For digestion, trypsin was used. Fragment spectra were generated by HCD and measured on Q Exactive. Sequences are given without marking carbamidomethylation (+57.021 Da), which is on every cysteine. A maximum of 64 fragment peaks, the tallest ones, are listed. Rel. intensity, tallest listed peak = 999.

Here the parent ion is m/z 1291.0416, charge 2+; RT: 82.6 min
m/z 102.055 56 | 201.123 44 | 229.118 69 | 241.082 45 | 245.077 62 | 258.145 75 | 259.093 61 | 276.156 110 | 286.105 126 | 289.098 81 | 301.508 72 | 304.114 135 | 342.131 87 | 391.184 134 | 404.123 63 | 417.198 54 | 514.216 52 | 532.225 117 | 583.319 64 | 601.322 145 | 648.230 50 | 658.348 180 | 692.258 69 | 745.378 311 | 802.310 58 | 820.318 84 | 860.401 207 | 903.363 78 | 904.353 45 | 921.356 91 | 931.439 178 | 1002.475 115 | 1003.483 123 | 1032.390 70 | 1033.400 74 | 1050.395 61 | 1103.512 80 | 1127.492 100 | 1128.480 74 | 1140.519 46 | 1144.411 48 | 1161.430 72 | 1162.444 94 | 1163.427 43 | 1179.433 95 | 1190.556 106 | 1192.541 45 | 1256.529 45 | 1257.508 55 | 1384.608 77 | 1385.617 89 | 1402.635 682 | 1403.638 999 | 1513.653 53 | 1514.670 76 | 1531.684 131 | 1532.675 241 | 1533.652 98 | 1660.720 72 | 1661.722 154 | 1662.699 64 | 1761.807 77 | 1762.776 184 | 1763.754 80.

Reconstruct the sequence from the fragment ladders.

In neutral form, the 2+ precursor at m/z 1291.0416 has a mass of 2580.069 Da.

y ions read from the C-terminal end; the starting point is water plus a proton (19.018):
y2 276.156: +257.138 = a gap consistent with E + K, or R + T
y3 391.184: +115.028 = D
y5 601.322: +210.138 = a gap consistent with L/I + P
y6 658.348: +57.026 = G
y7 745.378: +87.030 = S
y8 860.401: +115.023 = D
y9 931.439: +71.038 = A
y10 1002.475: +71.036 = A
y11 1103.512: +101.037 = T
y12 1190.556: +87.044 = S
y14 1402.635: +212.079 = a gap consistent with D + P
y15 1531.684: +129.049 = E
y16 1660.720: +129.036 = E
Delta (MH+ - last y): 920.36 = unidentified residues

b series, reading in from the N-terminus, initial value a proton (1.007):
b? 304.114: +303.107 = unidentified residues
b? 417.198: +113.084 = L/I
b? 532.225: +115.027 = D
b? 692.258: +160.033 = C(+57.02)
b? 820.318: +128.060 = Q
b? 921.356: +101.038 = T
b? 1050.395: +129.039 = E

Together the steps give <303.107>LDCQTEE<212.079>STAADSG<210.138>D<257.138>, with each open stretch written as its mass. Any L could be I.

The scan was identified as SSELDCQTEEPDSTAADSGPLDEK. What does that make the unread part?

Gap 303.107 -> SSE (303.107)
Gap 212.079 -> PD (212.080)
Gap 210.138 -> PL (210.137)
Gap 257.138 -> EK (257.138)
The peptide's calculated mass is 2580.066 Da.

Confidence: high
Ions assigned: 276.156: y2, 391.184: y3, 601.322: y5, 658.348: y6, 745.378: y7, 860.401: y8, 931.439: y9, 1002.475: y10, 1103.512: y11, 1190.556: y12, 1402.635: y14, 1531.684: y15, 1660.720: y16, 304.114: b3, 417.198: b4, 532.225: b5, 692.258: b6, 820.318: b7, 921.356: b8, 1050.395: b9, 258.145: y2-H2O, 1384.608: y14-H2O, 1385.617: y14-NH3, 1513.653: y15-H2O, 1514.670: y15-NH3, 286.105: b3-H2O, 514.216: b5-H2O, 802.310: b7-H2O, 903.363: b8-H2O, 1032.390: b9-H2O, 1161.430: b10-H2O, 201.123: int LD-CO, 229.118: int LD, 241.082: int EE-H2O, 245.077: int DE, 259.093: int EE, 289.098: int CQ, 342.131: int EPD, 404.123: int DCQ, 102.055: imm(E), 1003.483: y10 iso1, 1033.400: b9-H2O iso1, 1403.638: y14 iso1, 1532.675: y15 iso1